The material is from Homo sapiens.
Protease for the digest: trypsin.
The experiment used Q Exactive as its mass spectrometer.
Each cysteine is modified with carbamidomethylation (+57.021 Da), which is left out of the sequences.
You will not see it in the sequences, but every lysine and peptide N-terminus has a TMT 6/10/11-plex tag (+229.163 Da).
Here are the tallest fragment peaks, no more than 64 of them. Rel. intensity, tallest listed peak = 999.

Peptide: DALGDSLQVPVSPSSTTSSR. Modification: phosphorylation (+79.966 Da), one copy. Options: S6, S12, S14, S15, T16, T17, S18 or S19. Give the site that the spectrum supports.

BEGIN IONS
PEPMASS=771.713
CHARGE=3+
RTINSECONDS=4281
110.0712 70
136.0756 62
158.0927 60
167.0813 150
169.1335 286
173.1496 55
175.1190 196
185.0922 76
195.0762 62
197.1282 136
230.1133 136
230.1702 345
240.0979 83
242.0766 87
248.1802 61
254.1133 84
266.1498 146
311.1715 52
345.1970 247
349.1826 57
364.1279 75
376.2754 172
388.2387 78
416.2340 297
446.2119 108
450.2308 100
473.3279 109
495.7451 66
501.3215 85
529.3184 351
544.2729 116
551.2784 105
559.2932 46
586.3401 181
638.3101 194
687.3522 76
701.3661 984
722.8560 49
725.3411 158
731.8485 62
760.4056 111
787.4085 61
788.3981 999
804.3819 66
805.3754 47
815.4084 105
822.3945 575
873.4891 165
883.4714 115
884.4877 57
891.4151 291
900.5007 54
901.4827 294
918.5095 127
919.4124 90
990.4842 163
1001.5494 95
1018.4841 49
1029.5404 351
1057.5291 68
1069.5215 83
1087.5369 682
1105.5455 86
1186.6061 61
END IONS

Fits S12, not S14: y7 at 725.3411 and y8 at 822.3945. The assignment to S12 agrees with y6 at 638.3101, y7 at 725.3411 and y8 at 822.3945, while the assignment to S15 does not. Placement on S12 fits y6 at 638.3101, y7 at 725.3411 and y8 at 822.3945; placement on T16 does not. The modification lies on S12, hence DALGDSLQVPVS(ph)PSSTTSSR.

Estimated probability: 0.99
Fragment ions:
y1-NH3	158.0927
internal PS-H2O	167.0813
internal VP-CO	169.1335
y1	175.1190
internal PS	185.0922
internal VP	197.1282
whole tag	230.1702
b1	345.1970
y3	349.1826
internal PVS(ph)	364.1279
a2	388.2387
b2	416.2340
y9-H3PO4++	446.2119
y4	450.2308
y10-H3PO4++	495.7451
a3	501.3215
b3	529.3184
y11-H3PO4++	544.2729
y5	551.2784
b4	586.3401
y6	638.3101
b5	701.3661
y7	725.3411
a6	760.4056
b6	788.3981
y8-H2O	804.3819
y8-NH3	805.3754
y16-H3PO4++	815.4084
y8	822.3945
a7	873.4891
b7-H2O	883.4714
y9-H3PO4	891.4151
b7	901.4827
y10-H3PO4	990.4842
a8	1001.5494
b8	1029.5404
y11-H3PO4	1087.5369
y12-H3PO4	1186.6061